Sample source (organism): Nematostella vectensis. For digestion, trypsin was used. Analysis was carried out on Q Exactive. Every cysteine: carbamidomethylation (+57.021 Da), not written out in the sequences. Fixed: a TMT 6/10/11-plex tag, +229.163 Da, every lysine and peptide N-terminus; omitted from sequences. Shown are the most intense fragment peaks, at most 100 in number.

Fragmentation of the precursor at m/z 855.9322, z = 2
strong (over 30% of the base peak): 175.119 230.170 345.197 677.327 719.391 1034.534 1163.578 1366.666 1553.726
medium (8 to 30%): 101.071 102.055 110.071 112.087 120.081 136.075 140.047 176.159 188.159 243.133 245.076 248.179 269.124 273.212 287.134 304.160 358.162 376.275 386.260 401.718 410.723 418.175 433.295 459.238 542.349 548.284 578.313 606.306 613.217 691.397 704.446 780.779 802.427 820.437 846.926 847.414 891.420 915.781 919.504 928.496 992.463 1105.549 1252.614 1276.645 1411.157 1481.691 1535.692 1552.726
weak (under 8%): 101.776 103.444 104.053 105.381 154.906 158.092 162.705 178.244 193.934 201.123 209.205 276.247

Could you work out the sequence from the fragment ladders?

The precursor ion (m/z 855.9322, charge 2+) has a neutral mass of 1709.850 Da.

Starting from water plus a proton (19.018), the y series reads from the C-terminus:
y1 175.119: +156.101 = R
y2 304.160: +129.041 = E
y4 548.284: +244.124 = tentatively F + P, or L/I + M, order unknown
y5 677.327: +129.043 = E
y7 891.420: +214.093 = tentatively D + V, order unknown
y8 992.463: +101.043 = T
y9 1105.549: +113.086 = L/I
y10 1252.614: +147.065 = F
y11 1366.666: +114.052 = N
Taking the last y ion from MH+ leaves 344.19 = D with the terminal +229.16

Here is the b series, read from the N-terminus and starting from a proton (1.007):
b1 345.197: +344.190 = D with the terminal +229.16
b2 459.238: +114.041 = N
b3 606.306: +147.068 = F
b4 719.391: +113.085 = L/I
b5 820.437: +101.046 = T
b6 919.504: +99.067 = V
b7 1034.534: +115.030 = D
b8 1163.578: +129.044 = E
b9 1276.645: +113.067 = L/I
Last b ion to MH+ minus water: 416.20 = an unresolved gap

Given the precursor mass, the b ion at 1276.645 and the y ion at 304.160 break bonds that are 131.06 apart: M

The assignment is DNFLTVDEIMER, and calculation gives its mass as 1709.850 Da. The masses do not tell L from I, so that choice is not read from the ladders.

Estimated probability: 99%
Fragment matches: 102.055 -> immonium E, 104.053 -> immonium M, 112.087 -> immonium R-17, 120.081 -> immonium F, 158.092 -> y1-17, 175.119 -> y1, 201.123 -> internal TV, 230.170 -> whole tag, 243.133 -> internal EI, 245.076 -> internal DE, 287.134 -> y2-17, 304.160 -> y2, 345.197 -> b1, 358.162 -> internal DEI, 418.175 -> y3-17, 459.238 -> b2, 548.284 -> y4, 578.313 -> a3, 606.306 -> b3, 677.327 -> y5, 691.397 -> a4, 719.391 -> b4, 802.427 -> b5-18, 820.437 -> b5, 846.926 -> p-18(2+), 847.414 -> p-17(2+), 891.420 -> y7, 919.504 -> b6, 992.463 -> y8, 1034.534 -> b7, 1105.549 -> y9, 1163.578 -> b8, 1252.614 -> y10, 1276.645 -> b9, 1366.666 -> y11